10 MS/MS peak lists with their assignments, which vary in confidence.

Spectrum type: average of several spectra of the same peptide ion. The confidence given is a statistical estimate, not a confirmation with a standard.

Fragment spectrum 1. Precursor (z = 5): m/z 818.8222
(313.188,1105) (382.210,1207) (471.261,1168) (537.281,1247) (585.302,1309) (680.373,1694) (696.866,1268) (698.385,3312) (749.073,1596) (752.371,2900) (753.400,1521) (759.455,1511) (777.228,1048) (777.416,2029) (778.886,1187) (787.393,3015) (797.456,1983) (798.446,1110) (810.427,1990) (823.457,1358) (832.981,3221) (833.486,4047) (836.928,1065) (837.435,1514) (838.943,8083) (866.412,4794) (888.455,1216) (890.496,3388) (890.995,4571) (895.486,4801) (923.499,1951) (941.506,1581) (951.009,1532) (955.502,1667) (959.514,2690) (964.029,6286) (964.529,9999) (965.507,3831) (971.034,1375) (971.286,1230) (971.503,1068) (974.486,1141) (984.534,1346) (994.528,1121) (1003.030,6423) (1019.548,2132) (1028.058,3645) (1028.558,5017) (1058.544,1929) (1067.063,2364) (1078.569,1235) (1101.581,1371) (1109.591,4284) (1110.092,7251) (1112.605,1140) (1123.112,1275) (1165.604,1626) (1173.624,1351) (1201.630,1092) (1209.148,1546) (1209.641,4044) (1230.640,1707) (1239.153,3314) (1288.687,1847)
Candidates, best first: {"VGSLGWANKAQN[Deamidated]FEAVAQYQFDFGLRPSLAYLQSKGK": "highly likely, 85%"}
Marked peaks: 752.37 = b14 2+ | 759.46 = y14 2+ | 778.89 = b15-H2O 2+ | 823.46 = y7 | 832.98 = y15 2+ | 833.49 = y15 2+ 13C | 837.44 = b16 2+ | 890.50 = y16 2+ | 891.00 = y16 2+ 13C | 895.49 = b9-H2O | 955.50 = y17-NH3 2+ | 964.03 = y17 2+ | 964.53 = y17 2+ 13C | 984.53 = b10 | 1019.55 = y18-NH3 2+ | 1028.06 = y18 2+ | 1028.56 = y18 2+ 13C | 1109.59 = y19 2+ | 1110.09 = y19 2+ 13C | 1112.61 = b11 | 1173.62 = y20 2+ | 1209.15 = y21 2+ | 1209.64 = y21 2+ 13C

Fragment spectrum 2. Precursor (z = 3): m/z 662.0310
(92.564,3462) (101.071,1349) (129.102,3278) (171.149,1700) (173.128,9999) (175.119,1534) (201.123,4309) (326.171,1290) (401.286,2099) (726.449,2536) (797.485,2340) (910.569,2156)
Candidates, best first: {"TVVVEGCEEKLAPLDLIR": "highly likely, 90%"}
Marked peaks: 173.13 = a2 | 175.12 = y1 | 201.12 = b2 | 326.17 = int(PLD) | 401.29 = y3 | 726.45 = y6 | 797.49 = y7 | 910.57 = y8

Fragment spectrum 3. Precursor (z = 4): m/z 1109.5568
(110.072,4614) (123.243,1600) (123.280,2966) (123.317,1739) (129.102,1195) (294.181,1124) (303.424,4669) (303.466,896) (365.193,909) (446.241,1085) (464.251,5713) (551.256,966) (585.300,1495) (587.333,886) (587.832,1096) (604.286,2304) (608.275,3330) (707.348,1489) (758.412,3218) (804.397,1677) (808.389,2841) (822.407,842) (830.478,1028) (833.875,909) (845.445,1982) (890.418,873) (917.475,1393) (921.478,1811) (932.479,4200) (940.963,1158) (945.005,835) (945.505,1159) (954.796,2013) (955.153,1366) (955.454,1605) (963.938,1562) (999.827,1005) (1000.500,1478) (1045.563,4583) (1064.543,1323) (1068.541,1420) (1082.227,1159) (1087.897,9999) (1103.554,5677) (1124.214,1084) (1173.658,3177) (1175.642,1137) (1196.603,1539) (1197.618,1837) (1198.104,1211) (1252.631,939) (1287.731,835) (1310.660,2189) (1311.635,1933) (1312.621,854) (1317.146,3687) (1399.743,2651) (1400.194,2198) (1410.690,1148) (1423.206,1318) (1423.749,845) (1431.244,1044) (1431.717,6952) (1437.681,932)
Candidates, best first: {"VENKNPGNSSPITSESNTVDGKYTLPLTAIN[Deamidated]QFLTVGGEWR": "less likely, 20%", "VENKNPGNSSPITSESN[Deamidated]TVDGKYTLPLTAINQFLTVGGEWR": "less likely, 20%", "VENKNPGN[Deamidated]SSPITSESNTVDGKYTLPLTAINQFLTVGGEWR": "less likely, 15%"}
Same sequence; the site is what is uncertain.
Marked peaks, taking the likeliest candidate: 585.30 = b5 | 604.29 = y5 | 804.40 = y7 | 917.48 = y8 | 1000.50 = y18-NH3 2+ | 1064.54 = y9 | 1317.15 = b25 2+

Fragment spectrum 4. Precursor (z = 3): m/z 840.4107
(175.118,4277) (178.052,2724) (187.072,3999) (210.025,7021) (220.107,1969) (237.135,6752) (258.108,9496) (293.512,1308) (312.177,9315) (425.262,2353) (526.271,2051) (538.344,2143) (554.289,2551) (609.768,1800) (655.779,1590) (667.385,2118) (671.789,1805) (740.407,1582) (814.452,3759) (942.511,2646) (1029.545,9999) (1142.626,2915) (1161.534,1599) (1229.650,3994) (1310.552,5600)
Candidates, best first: {"VHNSGHWTQN[Deamidated]GASISQFELHLR": "highly likely, 85%"}
Marked peaks: 175.12 = y1 | 237.14 = b2 | 425.26 = y3 | 538.34 = y4 | 667.39 = y5 | 814.45 = y6 | 942.51 = y7 | 1029.55 = y8 | 1142.63 = y9 | 1229.65 = y10

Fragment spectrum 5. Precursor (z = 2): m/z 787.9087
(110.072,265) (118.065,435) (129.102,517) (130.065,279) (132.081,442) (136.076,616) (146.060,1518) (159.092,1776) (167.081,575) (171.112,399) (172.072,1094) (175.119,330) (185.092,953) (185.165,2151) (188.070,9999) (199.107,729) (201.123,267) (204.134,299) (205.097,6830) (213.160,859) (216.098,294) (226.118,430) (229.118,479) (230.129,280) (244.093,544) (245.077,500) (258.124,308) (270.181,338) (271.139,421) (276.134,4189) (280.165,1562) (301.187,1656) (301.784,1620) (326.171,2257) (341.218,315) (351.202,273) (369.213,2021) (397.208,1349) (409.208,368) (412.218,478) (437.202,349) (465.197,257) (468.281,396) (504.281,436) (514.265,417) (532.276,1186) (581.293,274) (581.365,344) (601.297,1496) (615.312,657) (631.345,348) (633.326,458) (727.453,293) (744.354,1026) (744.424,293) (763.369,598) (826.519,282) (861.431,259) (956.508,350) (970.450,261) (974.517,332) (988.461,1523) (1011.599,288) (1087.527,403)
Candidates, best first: {"VIPSIAYTEPEVAW": "highly likely, 90%"}
Marked peaks: 136.08 = Imm-Y | 159.09 = Imm-W | 185.17 = a2 | 205.10 = y1 | 213.16 = b2 | 258.12 = y2-H2O | 276.13 = y2 | 326.17 = int(PEV) | 369.21 = int(PSIA) | 397.21 = int(PEVA) | 465.20 = int(AYTE) | 532.28 = int(PSIAY) | 581.37 = b6 | 601.30 = y5 | 633.33 = int(PSIAYT) | 744.42 = b7 | 956.51 = b9-H2O | 974.52 = b9

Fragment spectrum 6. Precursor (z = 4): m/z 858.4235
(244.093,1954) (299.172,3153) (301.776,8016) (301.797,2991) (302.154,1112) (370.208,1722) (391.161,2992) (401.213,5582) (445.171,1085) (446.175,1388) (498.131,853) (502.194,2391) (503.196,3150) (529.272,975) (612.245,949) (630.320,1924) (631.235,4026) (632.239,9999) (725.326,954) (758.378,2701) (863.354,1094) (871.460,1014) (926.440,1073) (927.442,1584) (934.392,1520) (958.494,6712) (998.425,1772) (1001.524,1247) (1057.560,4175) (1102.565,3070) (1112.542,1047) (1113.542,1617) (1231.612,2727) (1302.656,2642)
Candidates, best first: {"VAQALDDLQNAQN[Deamidated]DLASYNSQLVSLQTQPER": "less likely, 30%", "VAQALDDLQN[Deamidated]AQNDLASYNSQLVSLQTQPER": "less likely, 30%", "VAQALDDLQNAQNDLASYN[Deamidated]SQLVSLQTQPER": "less likely, 30%"}
Same sequence; the site is what is uncertain.
Marked peaks, taking the likeliest candidate: 299.17 = b3 | 370.21 = b4 | 401.21 = y3 | 529.27 = y4 | 630.32 = y5 | 758.38 = y6 | 871.46 = y7 | 958.49 = y8 | 1057.56 = y9

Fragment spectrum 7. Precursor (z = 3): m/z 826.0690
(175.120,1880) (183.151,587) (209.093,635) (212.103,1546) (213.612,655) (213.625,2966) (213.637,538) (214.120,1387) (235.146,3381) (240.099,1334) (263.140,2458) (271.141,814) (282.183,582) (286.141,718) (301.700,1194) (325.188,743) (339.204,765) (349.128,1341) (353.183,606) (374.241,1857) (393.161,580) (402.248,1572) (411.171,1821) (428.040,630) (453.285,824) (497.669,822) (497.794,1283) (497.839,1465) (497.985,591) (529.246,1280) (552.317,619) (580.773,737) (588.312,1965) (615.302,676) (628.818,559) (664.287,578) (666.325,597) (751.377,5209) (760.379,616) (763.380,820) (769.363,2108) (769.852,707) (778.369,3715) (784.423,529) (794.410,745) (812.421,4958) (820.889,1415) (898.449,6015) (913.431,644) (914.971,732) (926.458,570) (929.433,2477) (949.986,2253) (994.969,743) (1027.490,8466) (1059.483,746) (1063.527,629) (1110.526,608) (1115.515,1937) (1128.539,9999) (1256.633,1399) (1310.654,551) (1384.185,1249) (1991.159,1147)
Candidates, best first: {"VRQPSDYIM[Oxidation]NKTEFYADLNR": "highly likely, 90%"}
Marked peaks: 175.12 = y1 | 402.25 = y3 | 588.31 = y5 | 628.82 = y10 2+ | 666.33 = b6-NH3 | 751.38 = y6 | 898.45 = y7 | 1027.49 = y8 | 1110.53 = y9-H2O | 1128.54 = y9 | 1256.63 = y10

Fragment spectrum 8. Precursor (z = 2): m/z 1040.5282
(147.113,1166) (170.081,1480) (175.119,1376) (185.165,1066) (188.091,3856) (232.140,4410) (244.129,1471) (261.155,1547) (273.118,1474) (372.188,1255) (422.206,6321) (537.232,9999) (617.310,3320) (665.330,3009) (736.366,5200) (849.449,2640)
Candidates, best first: {"VSGQTQFNGVNVLAKDGSMK": "highly likely, 90%"}
Marked peaks: 147.11 = y1 | 244.13 = b3 | 273.12 = int(SGQ) | 372.19 = b4 | 422.21 = y4 | 537.23 = y5 | 665.33 = y6 | 736.37 = y7 | 849.45 = y8

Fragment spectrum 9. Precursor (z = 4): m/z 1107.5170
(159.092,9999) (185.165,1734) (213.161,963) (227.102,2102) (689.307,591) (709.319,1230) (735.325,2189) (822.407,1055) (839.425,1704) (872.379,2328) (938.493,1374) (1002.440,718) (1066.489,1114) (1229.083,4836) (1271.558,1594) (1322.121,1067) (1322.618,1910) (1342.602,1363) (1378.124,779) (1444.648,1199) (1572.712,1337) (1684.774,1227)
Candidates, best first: {"VLPDN[Deamidated]TQAVIDESSWQWPEVFNWLQTAGNVEHHEMYR": "more likely than not, 70%", "VLPDNTQAVIDESSWQWPEVFN[Deamidated]WLQTAGNVEHHEMYR": "less likely, 10%"}
Same sequence; the site is what is uncertain.
Marked peaks, taking the likeliest candidate: 159.09 = Imm-W | 185.17 = a2 | 213.16 = b2 | 227.10 = int(PE) | 735.33 = y5 | 822.41 = b8-H2O | 872.38 = y6 | 1066.49 = y17 2+ | 1229.08 = y20 2+ | 1271.56 = y10 | 1322.12 = y21 2+ | 1322.62 = y21 2+ 13C | 1342.60 = y11 | 1684.77 = y14

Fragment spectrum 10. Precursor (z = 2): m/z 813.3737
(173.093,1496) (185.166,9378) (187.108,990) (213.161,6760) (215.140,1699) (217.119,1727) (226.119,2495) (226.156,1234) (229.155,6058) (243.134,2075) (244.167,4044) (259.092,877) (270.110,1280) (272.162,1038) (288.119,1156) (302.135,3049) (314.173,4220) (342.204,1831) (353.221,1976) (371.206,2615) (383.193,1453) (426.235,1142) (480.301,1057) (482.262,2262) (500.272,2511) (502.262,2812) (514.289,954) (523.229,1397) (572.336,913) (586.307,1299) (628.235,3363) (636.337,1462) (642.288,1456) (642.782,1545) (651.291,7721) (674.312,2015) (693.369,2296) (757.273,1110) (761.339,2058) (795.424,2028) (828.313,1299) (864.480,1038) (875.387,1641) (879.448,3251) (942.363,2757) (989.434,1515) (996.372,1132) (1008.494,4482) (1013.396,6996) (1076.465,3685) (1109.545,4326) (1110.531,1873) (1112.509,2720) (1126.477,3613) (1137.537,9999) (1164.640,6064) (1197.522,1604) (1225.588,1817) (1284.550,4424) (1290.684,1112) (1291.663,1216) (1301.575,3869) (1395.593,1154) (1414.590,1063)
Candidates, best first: {"VLESAIANAEHNDGAD": "almost certain, 99%"}
Marked peaks: 185.17 = a2 | 213.16 = b2 | 270.11 = int(ESA-H2O) | 272.16 = int(SAI) | 288.12 = int(ESA) | 342.20 = b3 | 482.26 = b5-H2O | 500.27 = b5 | 628.24 = y6 | 642.78 = y13 2+ | 674.31 = b13-NH3 2+ | 757.27 = y7 | 828.31 = y8 | 942.36 = y9 | 996.37 = y10-NH3 | 1013.40 = y10 | 1126.48 = y11 | 1197.52 = y12 | 1284.55 = y13 | 1395.59 = y14-H2O

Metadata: The sample was taken from Escherichia coli. Fragmentation = HCD.